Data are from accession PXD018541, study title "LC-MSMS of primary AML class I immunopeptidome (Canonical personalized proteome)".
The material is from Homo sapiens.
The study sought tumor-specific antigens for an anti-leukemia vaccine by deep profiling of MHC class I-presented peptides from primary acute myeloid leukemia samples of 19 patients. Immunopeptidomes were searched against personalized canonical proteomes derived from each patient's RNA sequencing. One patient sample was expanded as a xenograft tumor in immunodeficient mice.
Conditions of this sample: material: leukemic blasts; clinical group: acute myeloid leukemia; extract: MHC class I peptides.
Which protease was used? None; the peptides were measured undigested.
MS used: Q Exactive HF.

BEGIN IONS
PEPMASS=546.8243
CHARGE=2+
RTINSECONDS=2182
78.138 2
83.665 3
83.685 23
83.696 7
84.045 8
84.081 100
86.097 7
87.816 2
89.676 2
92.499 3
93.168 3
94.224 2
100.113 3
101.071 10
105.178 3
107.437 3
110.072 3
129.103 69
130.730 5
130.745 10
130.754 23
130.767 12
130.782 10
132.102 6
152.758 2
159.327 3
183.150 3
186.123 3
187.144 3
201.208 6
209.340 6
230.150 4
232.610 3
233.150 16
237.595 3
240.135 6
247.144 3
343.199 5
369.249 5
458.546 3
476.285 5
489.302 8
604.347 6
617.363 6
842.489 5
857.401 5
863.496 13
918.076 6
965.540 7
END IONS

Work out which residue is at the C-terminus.
Residue: leucine or isoleucine (L/I).

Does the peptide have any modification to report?
No reportable modification.

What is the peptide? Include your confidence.
KTFVQKQTL (confidence 99%)

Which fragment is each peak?
y1 +L at 132.10 | y2 +T at 233.15 | y4 +KQ at 489.30 | y5 +Q at 617.36 | y7 +FV at 863.50 | b2 +KT at 230.15 | b4 +FV at 476.29 | b5 +Q at 604.35 | y3-H2O at 343.20 | b7-H2O at 842.49 | imm(Q-NH3) at 84.05 | imm(K-NH3) at 84.08 | imm(L/I) at 86.10 | imm(Q) at 101.07

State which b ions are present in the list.
b2, b4 and b5.

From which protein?
Zinc finger protein 710 (ZNF710, Q8N1W2), residues 526 to 534.

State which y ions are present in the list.
y1, y2, y4, y5 and y7.

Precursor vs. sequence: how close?
Theoretical m/z 546.8242; mass error +0.1 ppm.